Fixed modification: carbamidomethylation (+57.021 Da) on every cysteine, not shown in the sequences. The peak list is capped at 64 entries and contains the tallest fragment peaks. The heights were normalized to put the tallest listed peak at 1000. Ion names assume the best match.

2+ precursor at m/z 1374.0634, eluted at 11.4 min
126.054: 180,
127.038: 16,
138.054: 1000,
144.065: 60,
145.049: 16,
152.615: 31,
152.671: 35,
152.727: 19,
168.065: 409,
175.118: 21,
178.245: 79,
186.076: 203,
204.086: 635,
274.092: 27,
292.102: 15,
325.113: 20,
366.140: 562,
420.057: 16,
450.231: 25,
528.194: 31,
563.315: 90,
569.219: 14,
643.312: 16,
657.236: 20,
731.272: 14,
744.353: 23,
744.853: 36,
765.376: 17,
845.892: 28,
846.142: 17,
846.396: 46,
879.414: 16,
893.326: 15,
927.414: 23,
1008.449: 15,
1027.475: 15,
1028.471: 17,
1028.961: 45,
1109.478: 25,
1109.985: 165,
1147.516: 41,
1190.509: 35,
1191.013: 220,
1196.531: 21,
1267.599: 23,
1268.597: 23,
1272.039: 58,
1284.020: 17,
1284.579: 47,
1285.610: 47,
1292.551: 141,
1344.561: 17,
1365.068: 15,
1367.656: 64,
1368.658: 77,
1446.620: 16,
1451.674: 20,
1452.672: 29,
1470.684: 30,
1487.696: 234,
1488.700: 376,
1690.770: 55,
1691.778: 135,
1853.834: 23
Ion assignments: none made
ID: unidentified

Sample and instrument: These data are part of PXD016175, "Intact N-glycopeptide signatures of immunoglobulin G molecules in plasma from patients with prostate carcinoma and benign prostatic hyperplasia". Sample conditions: organism: Homo sapiens; material: blood plasma, purified IgG; clinical group: benign prostatic hyperplasia; extract: HILIC N-glycopeptide enrichment. The digest was prepared with trypsin. Fragment spectra were generated by HCD and measured on Orbitrap Fusion Lumos.